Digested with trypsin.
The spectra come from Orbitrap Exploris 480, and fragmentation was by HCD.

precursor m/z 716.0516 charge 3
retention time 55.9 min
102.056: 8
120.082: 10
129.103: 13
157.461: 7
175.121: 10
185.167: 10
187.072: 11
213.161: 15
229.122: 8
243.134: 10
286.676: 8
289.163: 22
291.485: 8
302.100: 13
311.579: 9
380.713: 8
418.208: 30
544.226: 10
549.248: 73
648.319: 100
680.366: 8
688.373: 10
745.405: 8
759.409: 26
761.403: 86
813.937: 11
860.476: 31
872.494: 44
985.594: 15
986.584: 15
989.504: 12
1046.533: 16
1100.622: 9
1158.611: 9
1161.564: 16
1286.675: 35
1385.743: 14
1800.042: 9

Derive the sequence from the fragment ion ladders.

The precursor's neutral mass is 2145.133 Da, given m/z 716.0516 and charge 3+.

From the C-terminus, the y series, with water plus one proton (19.018) as its origin:
y1 175.121: +156.103 = R
y? 289.163: +114.042 = possibly N, or G + G
y? 418.208: +129.045 = E
y? 549.248: +131.040 = M
y? 648.319: +99.071 = V
y? 761.403: +113.084 = L/I
y? 860.476: +99.073 = V
y? 989.504: +129.028 = E
y? 1046.533: +57.029 = G
y? 1161.564: +115.031 = D
Between the last y ion and the whole peptide (MH+): 984.58 = an open gap

b series, N-terminal residue first, counted from a proton (1.007):
b? 688.373: +687.366 = an open gap
b? 759.409: +71.036 = A
b? 872.494: +113.085 = L/I
b? 985.594: +113.100 = L/I
b? 1100.622: +115.028 = D
b? 1286.675: +186.053 = a mass that would fit A + D, or E + G
b? 1385.743: +99.068 = V

Result: [687.366]ALLDGEVLVME[114.042]R, incomplete where a mass is shown. Each L may be isoleucine.

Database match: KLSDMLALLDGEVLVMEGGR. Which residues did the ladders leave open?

687.366 Da is KLSDML, whose residues add up to 687.363.
114.042 Da is GG, whose residues add up to 114.043.
Whole peptide: calculated 2145.117 Da, measured 2145.133.

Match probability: 0.99
Fragment assignments:
| m/z | ion |
|---|---|
| 102.056 | imm. E |
| 175.121 | y1 |
| 185.167 | internal VL-CO |
| 187.072 | internal GE |
| 213.161 | internal VL |
| 229.122 | internal LD |
| 289.163 | y3 |
| 302.100 | internal DGE |
| 418.208 | y4 |
| 549.248 | y5 |
| 648.319 | y6 |
| 688.373 | b6 |
| 759.409 | b7 |
| 761.403 | y7 |
| 860.476 | y8 |
| 872.494 | b8 |
| 985.594 | b9 |
| 989.504 | y9 |
| 1046.533 | y10 |
| 1100.622 | b10 |
| 1161.564 | y11 |
| 1286.675 | b12 |
| 1385.743 | b13 |